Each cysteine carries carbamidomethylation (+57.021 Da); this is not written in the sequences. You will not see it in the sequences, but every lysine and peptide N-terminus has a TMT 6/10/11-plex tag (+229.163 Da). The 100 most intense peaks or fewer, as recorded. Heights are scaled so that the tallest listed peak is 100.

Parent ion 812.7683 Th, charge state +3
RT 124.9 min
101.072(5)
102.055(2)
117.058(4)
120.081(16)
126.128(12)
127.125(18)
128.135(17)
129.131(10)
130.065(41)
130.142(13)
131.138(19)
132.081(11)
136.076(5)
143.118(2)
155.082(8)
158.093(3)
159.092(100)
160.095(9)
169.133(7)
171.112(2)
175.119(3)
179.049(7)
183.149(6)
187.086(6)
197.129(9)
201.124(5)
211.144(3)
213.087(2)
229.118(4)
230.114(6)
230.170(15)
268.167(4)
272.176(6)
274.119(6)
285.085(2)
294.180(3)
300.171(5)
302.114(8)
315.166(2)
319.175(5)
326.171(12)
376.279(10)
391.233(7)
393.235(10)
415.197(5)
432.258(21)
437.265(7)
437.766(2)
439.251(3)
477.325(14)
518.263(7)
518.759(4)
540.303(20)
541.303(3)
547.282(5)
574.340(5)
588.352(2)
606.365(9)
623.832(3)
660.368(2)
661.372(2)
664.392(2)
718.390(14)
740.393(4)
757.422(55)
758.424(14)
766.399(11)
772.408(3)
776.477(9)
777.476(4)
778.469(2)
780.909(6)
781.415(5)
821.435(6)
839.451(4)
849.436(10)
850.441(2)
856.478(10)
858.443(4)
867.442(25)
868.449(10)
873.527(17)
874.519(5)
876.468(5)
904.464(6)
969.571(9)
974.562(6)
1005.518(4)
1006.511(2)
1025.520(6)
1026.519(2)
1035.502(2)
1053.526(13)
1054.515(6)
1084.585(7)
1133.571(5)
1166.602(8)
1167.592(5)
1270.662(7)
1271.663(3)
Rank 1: YFPETWIWDLVPLDLSGR
Assignment confidence: 0.99
PTMs: only the fixed ones | Calculated mass: 2435.2728 Da | Mass error: +4.2 ppm | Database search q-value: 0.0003 | Taxon: Felis catus | Stretches of unproven order: P3-E4, S16-G17
Fragment assignments:
E immonium	102.055
F immonium	120.081
tag reporter	126.128
tag reporter	127.125
tag reporter	128.135
tag reporter	129.131
tag reporter	130.142
tag reporter	131.138
Y immonium	136.076
y1-NH3+	158.093
W immonium	159.092
W immonium isotope	160.095
internal-VP-CO	169.133
y1+	175.119
internal-PL-CO	183.149
internal-VP	197.129
internal-LS	201.124
internal-PL	211.144
internal-DL	229.118
whole tag	230.170
internal-WI-CO	272.176
internal-WD-CO	274.119
internal-WI	300.171
internal-WD	302.114
y3+	319.175
internal-PLD	326.171
b1+	393.235
internal-IWD	415.197
y4+	432.258
b2+	540.303
b2+ isotope	541.303
y5+	547.282
y6+	660.368
y7-NH3+	740.393
y7+	757.422
y7+ isotope	758.424
b4+	766.399
y8-NH3+	839.451
b5-H2O+	849.436
b5-H2O+ isotope	850.441
y8+	856.478
b5+	867.442
b5+ isotope	868.449
y9+	969.571
b6-H2O+	1035.502
b6+	1053.526
y10+	1084.585
b7+	1166.602
y11+	1270.662
y11+ isotope	1271.663

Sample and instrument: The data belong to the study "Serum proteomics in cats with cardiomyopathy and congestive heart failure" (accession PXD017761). Sample origin: Felis catus. Sample details: material: serum. For digestion, trypsin was used. The instrument in this experiment was Q Exactive.